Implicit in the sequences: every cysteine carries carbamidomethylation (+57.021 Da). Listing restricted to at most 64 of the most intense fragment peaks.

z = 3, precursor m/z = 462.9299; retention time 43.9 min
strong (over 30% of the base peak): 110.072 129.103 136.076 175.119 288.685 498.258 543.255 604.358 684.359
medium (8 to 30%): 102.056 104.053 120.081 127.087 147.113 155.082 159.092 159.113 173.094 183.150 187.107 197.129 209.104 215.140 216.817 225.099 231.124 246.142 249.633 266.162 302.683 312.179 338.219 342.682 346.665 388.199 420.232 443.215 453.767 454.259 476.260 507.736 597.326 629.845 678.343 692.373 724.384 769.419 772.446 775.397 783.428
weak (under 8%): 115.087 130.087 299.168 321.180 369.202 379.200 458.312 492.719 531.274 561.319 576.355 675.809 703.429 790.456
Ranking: {"KHAGPIVSVWHR": 0.99}
Elemental formula: C64H99N21O14
Order taken from the database: A3-P5
Peak labels: 110.072 Imm-H | 127.087 internal GP-CO | 155.082 internal GP | 159.092 Imm-W | 159.113 internal VS-CO | 175.119 y1 | 187.107 internal VS | 209.104 internal HA | 246.142 b5²⁺ | 249.633 y3²⁺ | 266.162 b2 | 299.168 y4²⁺ | 302.683 b6²⁺ | 312.179 y2 | 342.682 y5²⁺ | 420.232 y11³⁺ | 498.258 y3 | 561.319 y10²⁺ | 597.326 y4 | 604.358 b6 | 629.845 y11²⁺ | 684.359 y5 | 703.429 b7 | 772.446 b8-H2O | 783.428 y6 | 790.456 b8

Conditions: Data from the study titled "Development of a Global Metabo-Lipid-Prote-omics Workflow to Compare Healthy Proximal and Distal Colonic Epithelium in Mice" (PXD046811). Origin (species): Mus musculus. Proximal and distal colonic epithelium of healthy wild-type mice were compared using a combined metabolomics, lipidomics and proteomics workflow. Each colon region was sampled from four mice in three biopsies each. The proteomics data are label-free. Conditions of this sample: genotype: wild type; health: healthy. Protease for the digest: trypsin. These are HCD spectra acquired on Q Exactive HF-X.